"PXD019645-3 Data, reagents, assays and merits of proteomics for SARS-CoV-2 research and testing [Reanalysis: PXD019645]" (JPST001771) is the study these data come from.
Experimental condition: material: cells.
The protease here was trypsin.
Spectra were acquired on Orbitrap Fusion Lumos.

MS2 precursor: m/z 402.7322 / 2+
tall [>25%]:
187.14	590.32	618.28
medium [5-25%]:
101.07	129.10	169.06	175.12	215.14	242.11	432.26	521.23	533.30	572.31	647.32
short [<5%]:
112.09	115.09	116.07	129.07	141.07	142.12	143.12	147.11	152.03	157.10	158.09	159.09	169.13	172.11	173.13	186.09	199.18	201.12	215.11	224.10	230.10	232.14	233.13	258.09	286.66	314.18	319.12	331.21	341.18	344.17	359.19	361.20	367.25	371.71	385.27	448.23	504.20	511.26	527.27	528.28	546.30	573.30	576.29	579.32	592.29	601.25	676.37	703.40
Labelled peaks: y1 = 175.12, y2 = 232.14, y3 = 331.21, y4 = 432.26, y5 = 533.30, y6 = 590.32, y7 = 703.40, b2 = 215.14, y1-NH3 = 158.09, y2-NH3 = 215.11, y3-NH3 = 314.18, y6-H2O = 572.31, y6-H2O²⁺ = 286.66, a2 = 187.14, int(VG-CO) = 129.10, int(VG) = 157.10, int(TV-CO) = 173.13, int(TV) = 201.12, int(GTTV) = 359.19, imm. R-NH3 = 112.09
Peptide: TIGTTVGR (99%)
Mods: none
Molecular formula: C33H61N11O12
Precursor error: -0.3 ppm
Intensity explained: 65%
Cleavages seen: 7 of 7
Observed mass: 803.450 Da
Residues whose order the peaks leave open: none